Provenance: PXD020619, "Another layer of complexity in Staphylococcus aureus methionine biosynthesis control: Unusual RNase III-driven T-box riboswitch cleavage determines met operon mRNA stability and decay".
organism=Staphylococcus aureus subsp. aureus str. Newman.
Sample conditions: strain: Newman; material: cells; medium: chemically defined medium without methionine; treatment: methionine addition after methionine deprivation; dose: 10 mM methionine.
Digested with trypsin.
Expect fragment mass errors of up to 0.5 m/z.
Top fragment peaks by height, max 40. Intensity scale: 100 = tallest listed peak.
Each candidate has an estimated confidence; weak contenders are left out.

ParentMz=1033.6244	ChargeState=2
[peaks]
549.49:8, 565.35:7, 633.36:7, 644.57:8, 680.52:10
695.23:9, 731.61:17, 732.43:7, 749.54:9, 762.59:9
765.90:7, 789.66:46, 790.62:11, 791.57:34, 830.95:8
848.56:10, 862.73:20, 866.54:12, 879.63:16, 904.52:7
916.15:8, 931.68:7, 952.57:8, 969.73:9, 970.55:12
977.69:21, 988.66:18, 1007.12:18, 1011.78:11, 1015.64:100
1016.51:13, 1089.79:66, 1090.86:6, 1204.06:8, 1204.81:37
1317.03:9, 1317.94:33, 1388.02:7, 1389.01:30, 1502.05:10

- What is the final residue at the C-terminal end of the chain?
  Arginine, symbol R.

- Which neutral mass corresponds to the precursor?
  2065.234 Da, from (m/z − 1.00728) × 2.

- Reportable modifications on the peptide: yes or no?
  Yes, list a heavy SILAC label on K1, a heavy SILAC label on K18 and a heavy SILAC label on R19.

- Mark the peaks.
  y(5)+ (644.57) | y(6)+ (731.61) | y(8)+ (931.68) | y(9)+ (988.66) | y(10)+ (1089.79) | y(11)+ (1204.81) | y(12)+ (1317.94) | y(13)+ (1389.01) | y(13)++ (695.23) | y(14)+ (1502.05) | y(16)++ (866.54) | y(17)++ (916.15) | b(5)+ (565.35) | b(7)+ (749.54) | b(8)+ (862.73) | b(9)+ (977.69) | y(10)+ isotope (1090.86)

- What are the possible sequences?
  K(+8)VVTELALDTGTVSPLLK(+8)R(+10)
Confidence: secure, 99%

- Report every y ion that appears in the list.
  y5, y6, y8, y9, y10, y11, y12, y13, y14, y16 and y17.